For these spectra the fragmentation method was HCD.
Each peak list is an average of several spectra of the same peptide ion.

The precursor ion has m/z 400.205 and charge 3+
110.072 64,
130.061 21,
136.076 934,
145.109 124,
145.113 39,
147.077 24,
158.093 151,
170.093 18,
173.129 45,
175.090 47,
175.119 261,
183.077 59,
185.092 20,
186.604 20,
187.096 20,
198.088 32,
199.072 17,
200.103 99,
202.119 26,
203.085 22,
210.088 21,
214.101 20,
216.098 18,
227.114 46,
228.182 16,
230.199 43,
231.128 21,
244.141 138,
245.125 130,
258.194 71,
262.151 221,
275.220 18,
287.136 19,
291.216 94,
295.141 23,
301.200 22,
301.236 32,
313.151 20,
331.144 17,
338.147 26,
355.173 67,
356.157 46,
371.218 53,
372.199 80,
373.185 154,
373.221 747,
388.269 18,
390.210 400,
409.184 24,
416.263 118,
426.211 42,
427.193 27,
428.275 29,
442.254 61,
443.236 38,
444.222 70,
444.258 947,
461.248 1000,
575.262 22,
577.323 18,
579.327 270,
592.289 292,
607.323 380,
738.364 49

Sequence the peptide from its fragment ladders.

The precursor ion at m/z 400.205 carries charge 3+, so its neutral mass is 1197.593 Da.

y ladder (C-terminus first), start = water + proton (19.018):
y1 175.119: +156.101 = R
y2 262.151: +87.032 = S
y3 390.210: +128.059 = Q
y4 461.248: +71.038 = A
y5 592.289: +131.041 = M
From the end of the y ladder to the whole peptide (MH+): 606.31 = residues not identified by this step

b series, read from the N-terminus, starting from a proton (1.007):
b1 258.194: +257.187 = L/I with the terminal +144.10
b2 373.221: +115.027 = D
b3 444.258: +71.037 = A
b4 607.323: +163.065 = Y
b5 738.364: +131.041 = M

Peptide: [+144.1021]-IDAYMAQSR | calculated mass: 1197.593 Da. Note that the steps do not separate L from I.

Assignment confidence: 99%
Peak annotations:
imm(Y) 136.076
tag ion 145.109
y1-NH3 158.093
int(MA-CO) 175.090
y1 175.119
y3-H2O++ 186.604
y3-NH3++ 187.096
int(QS-H2O) 198.088
int(AQ) 200.103
int(MA) 203.085
int(QS) 216.098
a1 230.199
y4++ 231.128
y2-H2O 244.141
y2-NH3 245.125
b1 258.194
y2 262.151
int(AQS) 287.136
int(MAQ) 331.144
y3-H2O 372.199
y3-NH3 373.185
b2 373.221
y3 390.210
a3 416.263
y4-H2O 443.236
y4-NH3 444.222
b3 444.258
y4 461.248
y5-NH3 575.262
a4 579.327
y5 592.289
b4 607.323
b5 738.364